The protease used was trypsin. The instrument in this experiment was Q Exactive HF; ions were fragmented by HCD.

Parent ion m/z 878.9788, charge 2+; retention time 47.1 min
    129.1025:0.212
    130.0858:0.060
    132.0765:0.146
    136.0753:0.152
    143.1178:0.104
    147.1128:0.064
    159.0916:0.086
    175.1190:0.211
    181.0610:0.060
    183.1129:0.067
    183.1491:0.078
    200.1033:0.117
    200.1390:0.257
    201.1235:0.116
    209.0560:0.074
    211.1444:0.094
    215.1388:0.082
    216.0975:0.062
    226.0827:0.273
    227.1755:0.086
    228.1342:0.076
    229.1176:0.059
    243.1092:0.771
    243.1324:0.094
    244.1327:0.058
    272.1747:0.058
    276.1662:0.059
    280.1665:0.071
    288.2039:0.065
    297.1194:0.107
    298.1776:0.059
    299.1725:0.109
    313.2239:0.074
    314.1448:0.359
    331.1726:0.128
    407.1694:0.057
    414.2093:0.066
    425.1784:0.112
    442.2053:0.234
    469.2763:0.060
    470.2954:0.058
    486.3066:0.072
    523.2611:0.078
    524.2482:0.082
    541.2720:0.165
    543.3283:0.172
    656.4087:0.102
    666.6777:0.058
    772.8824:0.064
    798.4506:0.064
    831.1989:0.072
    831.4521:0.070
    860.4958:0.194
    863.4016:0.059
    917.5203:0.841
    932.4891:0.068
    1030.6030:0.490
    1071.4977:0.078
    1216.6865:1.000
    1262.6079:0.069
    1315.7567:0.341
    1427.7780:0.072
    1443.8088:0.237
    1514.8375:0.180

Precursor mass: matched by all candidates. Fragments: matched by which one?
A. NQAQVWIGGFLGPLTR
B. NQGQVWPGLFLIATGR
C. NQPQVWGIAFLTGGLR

Option A. The b and y ions that match come to 16 for A, 3 for B and 4 for C.

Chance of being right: 0.99
Peak annotations:
175.12	y1
276.17	y2
486.31	y4
543.33	y5
656.41	y6
860.50	y8
917.52	y9
1030.60	y10
1216.69	y11
1315.76	y12
1443.81	y13
1514.84	y14
243.11	b2
314.14	b3
442.21	b4
541.27	b5
469.28	y4-NH3
226.08	b2-NH3
297.12	b3-NH3
425.18	b4-NH3
523.26	b5-H2O
524.25	b5-NH3
414.21	a4
183.15	int PL-CO
200.10	int QA
200.14	int QV-CO
211.14	int PL
215.14	int LT
228.13	int QV
299.17	int AQV
159.09	imm. W